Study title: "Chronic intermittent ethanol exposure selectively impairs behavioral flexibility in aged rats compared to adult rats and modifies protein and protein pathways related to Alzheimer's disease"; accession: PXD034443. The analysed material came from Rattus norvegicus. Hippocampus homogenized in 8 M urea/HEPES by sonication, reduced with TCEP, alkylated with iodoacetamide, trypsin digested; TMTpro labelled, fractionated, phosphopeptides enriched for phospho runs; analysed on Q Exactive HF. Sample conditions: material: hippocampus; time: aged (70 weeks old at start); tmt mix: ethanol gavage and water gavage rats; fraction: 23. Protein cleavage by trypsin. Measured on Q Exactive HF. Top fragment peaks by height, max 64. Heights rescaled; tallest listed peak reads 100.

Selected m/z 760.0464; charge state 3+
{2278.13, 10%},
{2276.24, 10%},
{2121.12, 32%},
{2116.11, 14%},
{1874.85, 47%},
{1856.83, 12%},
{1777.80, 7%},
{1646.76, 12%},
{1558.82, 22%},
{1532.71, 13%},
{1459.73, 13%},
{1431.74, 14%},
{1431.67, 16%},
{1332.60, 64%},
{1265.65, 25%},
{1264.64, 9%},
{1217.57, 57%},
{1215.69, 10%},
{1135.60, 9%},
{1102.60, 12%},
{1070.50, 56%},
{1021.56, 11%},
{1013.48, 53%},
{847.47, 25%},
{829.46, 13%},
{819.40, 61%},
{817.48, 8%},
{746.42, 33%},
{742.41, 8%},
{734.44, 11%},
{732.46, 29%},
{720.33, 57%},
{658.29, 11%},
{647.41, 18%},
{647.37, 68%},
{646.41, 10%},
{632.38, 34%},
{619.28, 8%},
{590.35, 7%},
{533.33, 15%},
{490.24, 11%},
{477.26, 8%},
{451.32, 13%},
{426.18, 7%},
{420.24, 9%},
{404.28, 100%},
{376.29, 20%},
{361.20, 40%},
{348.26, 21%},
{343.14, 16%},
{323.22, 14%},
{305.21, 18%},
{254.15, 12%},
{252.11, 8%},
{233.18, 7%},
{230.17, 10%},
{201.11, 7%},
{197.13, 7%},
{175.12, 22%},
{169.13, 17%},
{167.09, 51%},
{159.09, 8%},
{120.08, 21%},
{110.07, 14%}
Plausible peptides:
- (tmtpro)-VPMNTVDFGH(cam)VTEEWR: good
PTMs: a TMTpro tag on the N-terminus and carbamidomethylation on H10 | Elemental formula: C95[13C]7H153N25[15N]2O30S | Calculated monoisotopic mass: 2277.1173 Da | Taxon: Rattus norvegicus | Observed mass: 2277.117 Da
Annotation:
- 404.28: b1+
- 1332.60: y10+
- 819.40: y6+
- 720.33: y5+
- 1217.57: y9+
- 1070.50: y8+
- 1013.48: y7+
- 1874.85: y15+
- 361.20: y2+
- 632.38: b3+
- 746.42: b4+
- 1265.65: b9+
- 847.47: b5+
- 175.12: y1+
- 120.08: immonium F
- 376.29: a1+
- 305.21: whole tag
- 1431.67: y11+
- 343.14: int(PMN)
- 1431.74: a10+
- 110.07: immonium H
- 829.46: b5-H2O+
- 1459.73: b10+
- 1532.71: y12+
- 1856.83: y15-H2O+
- 1646.76: y13+
- 490.24: y3+
- 658.29: y10-NH3++
- 2278.13: precursor+
- 619.28: y4+
- 159.09: immonium W
- 252.11: int(GH(cam))
- 1777.80: y14+